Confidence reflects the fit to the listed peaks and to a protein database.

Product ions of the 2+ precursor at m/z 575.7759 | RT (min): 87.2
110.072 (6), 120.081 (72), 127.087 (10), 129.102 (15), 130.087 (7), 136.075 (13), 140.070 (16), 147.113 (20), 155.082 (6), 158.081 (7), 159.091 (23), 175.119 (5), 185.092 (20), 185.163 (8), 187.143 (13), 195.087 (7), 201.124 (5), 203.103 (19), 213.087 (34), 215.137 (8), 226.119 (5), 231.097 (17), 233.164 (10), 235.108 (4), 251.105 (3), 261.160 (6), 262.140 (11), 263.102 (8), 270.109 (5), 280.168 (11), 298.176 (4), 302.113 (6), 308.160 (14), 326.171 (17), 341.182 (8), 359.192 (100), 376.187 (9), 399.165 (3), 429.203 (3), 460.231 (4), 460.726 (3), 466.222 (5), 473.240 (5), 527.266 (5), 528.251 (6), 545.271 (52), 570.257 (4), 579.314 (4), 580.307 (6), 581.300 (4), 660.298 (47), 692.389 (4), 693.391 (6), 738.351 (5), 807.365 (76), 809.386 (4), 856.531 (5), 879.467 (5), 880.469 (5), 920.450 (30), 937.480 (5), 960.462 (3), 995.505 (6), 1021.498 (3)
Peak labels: 147.113 y1 +K; 262.140 y2 +D; 359.192 y3 +P; 545.271 y4 +W; 660.298 y5 +D; 807.365 y6 +F; 920.450 y7 +L; 460.726 y7 2+; 1021.498 y8 +T; 231.097 b2 +ET; 129.102 y1-H2O; 130.087 y1-NH3; 341.182 y3-H2O; 527.266 y4-H2O; 213.087 b2-H2O; 326.171 b3-H2O; 473.240 b4-H2O; 203.103 a2; 187.143 int. TL-CO; 215.137 int. TL; 233.164 int. LF-CO; 235.108 int. FD-CO; 261.160 int. LF; 263.102 int. FD; 302.113 int. DW; 376.187 int. LFD; 399.165 int. DWP; 120.081 Imm-F; 159.091 Imm-W
Sequence: ETLFDWPDK - almost certain
PTMs: none; Molecular formula: C54H75N11O17; Mass error: +2.6 ppm; Share of listed intensity explained: 74%; Neutral mass: 1149.537 Da

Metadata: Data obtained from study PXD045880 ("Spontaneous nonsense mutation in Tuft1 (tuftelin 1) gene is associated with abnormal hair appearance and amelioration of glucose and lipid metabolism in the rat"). The sample was obtained from Rattus norvegicus. The sample: strain: BXH6 recombinant inbred; material: liver; genotype: wild type. enzyme=trypsin. Spectra from Orbitrap Exploris 480, fragmentation method HCD.